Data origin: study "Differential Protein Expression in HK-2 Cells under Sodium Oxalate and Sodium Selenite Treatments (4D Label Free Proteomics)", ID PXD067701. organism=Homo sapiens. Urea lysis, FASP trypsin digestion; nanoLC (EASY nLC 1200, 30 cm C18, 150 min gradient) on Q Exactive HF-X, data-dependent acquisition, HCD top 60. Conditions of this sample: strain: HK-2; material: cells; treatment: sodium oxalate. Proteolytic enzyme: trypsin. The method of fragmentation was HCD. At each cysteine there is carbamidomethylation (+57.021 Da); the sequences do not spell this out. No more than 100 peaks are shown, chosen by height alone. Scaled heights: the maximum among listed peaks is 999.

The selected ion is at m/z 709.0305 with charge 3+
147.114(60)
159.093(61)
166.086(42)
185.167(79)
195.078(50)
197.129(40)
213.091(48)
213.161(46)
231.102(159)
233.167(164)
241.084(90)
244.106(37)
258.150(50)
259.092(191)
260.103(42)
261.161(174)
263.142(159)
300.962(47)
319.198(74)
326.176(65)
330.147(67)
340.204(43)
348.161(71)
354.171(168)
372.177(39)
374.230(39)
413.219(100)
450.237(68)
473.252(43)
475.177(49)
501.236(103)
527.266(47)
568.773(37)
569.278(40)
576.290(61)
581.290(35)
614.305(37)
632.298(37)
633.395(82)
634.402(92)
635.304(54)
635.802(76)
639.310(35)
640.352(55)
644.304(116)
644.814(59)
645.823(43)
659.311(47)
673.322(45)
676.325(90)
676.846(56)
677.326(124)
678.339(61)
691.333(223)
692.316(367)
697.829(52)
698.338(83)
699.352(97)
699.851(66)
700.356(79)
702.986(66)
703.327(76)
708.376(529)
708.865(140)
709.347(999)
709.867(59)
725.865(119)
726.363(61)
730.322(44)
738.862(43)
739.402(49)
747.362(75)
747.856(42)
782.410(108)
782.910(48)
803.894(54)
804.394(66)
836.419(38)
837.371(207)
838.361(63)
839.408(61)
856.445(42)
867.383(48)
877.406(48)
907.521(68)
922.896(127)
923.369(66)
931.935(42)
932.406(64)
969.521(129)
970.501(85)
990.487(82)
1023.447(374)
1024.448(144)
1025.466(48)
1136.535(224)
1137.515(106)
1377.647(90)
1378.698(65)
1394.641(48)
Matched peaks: 147.114 is y1 +K; 413.219 is y3 +HE; 677.326 is y5 +TY; 837.371 is y6 +C; 1023.447 is y7 +W; 1136.535 is y8 +L; 568.773 is y8^2; 1394.641 is y10 +SK[Carbamyl]; 697.829 is y10^2; 747.362 is y11^2 +V; 803.894 is y12^2 +I; 259.092 is b2 +EE; 372.177 is b3 +L; 258.150 is y2-H2O; 659.311 is y5-H2O; 1377.647 is y10-NH3; 738.862 is y11-NH3^2; 241.084 is b2-H2O; 354.171 is b3-H2O; 501.236 is b4-H2O; 231.102 is a2; 159.093 is immonium W; 569.278 is y8^2 M+1; 804.394 is y12^2 M+1; 1024.448 is y7 M+1
First choice: EELFIVSK[Carbamyl]LWCTYHEK, probability 90%
Monoisotopic mass: 2124.0350 Da
Mass error: +16.3 ppm
Intensity explained: 28%
Protein: Aldo-keto reductase family 1 member B1 (AKR1B1, P15121)
Taxon: Homo sapiens
Order not fixed by the main ion series: S7-K8, T12-Y13, H14-E15